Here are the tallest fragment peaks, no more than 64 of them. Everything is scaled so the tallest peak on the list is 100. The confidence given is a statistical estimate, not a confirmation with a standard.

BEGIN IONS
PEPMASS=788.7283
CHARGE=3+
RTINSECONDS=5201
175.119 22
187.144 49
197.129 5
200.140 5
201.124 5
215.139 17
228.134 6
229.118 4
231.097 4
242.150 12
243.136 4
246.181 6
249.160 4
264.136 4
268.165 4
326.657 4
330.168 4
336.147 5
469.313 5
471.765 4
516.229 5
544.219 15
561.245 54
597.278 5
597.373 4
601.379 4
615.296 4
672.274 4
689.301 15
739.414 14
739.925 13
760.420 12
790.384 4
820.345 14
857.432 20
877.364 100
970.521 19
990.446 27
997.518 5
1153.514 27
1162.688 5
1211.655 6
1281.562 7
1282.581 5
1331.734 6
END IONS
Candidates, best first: {"TLDDAVKNIIQYLGMQPC(+57.02)ER": "confident, 99%"}
Mods: carbamidomethylation on C18
Elemental formula: C101H166N28O33S2
Bonds covered: 14 of 19
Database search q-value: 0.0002
Source protein: Coatomer subunit gamma (DPMN_129937, A0A9D4JYQ5)
Peak identities:
mz,ion
175.119,y1
187.144,a2
197.129,b2-18
200.140,internal NI-28
201.124,internal LD-28
215.139,b2
228.134,internal NI
229.118,internal LD
242.150,internal IQ
330.168,b3
336.147,y5-18^2
469.313,internal KNII
516.229,b5
544.219,y4-17
561.245,y4
597.278,b6-18
615.296,b6
672.274,y5-17
689.301,y5
820.345,y6
857.432,b8
877.364,y7
970.521,b9
990.446,y8
1153.514,y9
1211.655,b11
1281.562,y10

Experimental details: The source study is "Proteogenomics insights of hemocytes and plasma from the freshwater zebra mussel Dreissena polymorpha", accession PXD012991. The sample comes from Dreissena polymorpha. Digested with trypsin. Note that the instrument was Q Exactive.